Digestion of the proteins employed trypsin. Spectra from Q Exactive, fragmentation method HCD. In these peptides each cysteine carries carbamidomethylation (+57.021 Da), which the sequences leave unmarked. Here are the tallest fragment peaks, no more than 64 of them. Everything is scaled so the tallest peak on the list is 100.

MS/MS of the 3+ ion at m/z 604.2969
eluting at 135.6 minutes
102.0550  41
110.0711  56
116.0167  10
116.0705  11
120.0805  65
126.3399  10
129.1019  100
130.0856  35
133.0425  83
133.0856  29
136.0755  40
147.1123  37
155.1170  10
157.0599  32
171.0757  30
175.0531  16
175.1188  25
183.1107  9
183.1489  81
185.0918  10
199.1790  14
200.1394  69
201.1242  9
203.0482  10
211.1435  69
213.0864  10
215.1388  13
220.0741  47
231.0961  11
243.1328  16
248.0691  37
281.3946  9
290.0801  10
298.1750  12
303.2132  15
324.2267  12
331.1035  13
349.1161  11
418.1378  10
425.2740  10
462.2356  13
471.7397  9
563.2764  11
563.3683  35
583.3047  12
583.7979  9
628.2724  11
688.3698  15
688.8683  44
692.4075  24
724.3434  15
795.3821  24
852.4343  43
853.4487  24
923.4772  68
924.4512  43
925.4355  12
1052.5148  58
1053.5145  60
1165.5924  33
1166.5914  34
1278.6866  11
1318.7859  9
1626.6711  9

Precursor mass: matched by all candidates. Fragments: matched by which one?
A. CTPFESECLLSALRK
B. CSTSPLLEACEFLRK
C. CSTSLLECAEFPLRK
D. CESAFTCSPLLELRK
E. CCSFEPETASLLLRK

CSTSPLLEACEFLRK, choice B.

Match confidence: secure, 99%
Peaks accounted for:
immonium E 102.0550
immonium F 120.0805
y1-H2O 129.1019
y1-NH3 130.0856
a1 133.0425
y1 147.1123
internal PL-CO 183.1489
internal SP 185.0918
y3-NH3++ 200.1394
internal PL 211.1435
internal LE-CO 215.1388
a2 220.0741
internal LE 243.1328
b2 248.0691
internal CE 290.0801
internal SPL 298.1750
y2 303.2132
internal PLL 324.2267
b3-H2O 331.1035
b3 349.1161
b4-H2O 418.1378
y7++ 462.2356
y4 563.3683
y9++ 583.3047
b6-H2O 628.2724
y11++ 688.3698
y5 692.4075
y6 852.4343
y7 923.4772
y8 1052.5148
y8 iso1 1053.5145
y9 1165.5924
y9 iso1 1166.5914
y10 1278.6866